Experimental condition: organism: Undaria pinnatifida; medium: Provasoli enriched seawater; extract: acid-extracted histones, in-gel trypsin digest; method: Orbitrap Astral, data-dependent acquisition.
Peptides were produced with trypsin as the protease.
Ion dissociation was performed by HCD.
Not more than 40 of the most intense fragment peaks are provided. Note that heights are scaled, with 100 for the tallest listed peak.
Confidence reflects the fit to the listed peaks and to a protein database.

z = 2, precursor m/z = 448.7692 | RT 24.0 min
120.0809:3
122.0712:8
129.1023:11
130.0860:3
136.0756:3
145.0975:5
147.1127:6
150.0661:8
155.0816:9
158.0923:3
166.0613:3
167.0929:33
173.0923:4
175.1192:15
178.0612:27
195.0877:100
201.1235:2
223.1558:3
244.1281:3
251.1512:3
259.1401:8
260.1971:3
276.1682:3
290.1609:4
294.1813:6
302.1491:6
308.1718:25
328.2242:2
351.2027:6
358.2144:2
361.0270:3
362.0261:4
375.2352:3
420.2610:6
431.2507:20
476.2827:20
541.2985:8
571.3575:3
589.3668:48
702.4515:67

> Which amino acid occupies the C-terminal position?
Arginine, symbol R.

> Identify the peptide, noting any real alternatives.
GHLLTVTR, probability 99%

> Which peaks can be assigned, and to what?
y1 = 175.12; y2 = 276.17; y3 = 375.24; y4 = 476.28; y5 = 589.37; y6 = 702.45; y7++ = 420.26; b2 = 195.09; b3 = 308.17; y1-NH3 = 158.09; y2-NH3 = 259.14; y5-H2O = 571.36; b3-H2O = 290.16; a2 = 167.09; internal TV = 201.12; internal HL-CO = 223.16; internal HL = 251.15; internal LLT = 328.22

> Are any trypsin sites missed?
None were missed.

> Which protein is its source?
CfxQ-like protein (cbbx, A0A0R6LUT6, Undaria pinnatifida), residues 105 to 112; the same sequence is also encoded elsewhere (other genes: 2).

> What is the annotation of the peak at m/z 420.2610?
Ion y7++ is the peak at m/z 420.2610: the last 7 residues (HLLTVTR), charge 2+.

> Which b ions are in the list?
b2 and b3.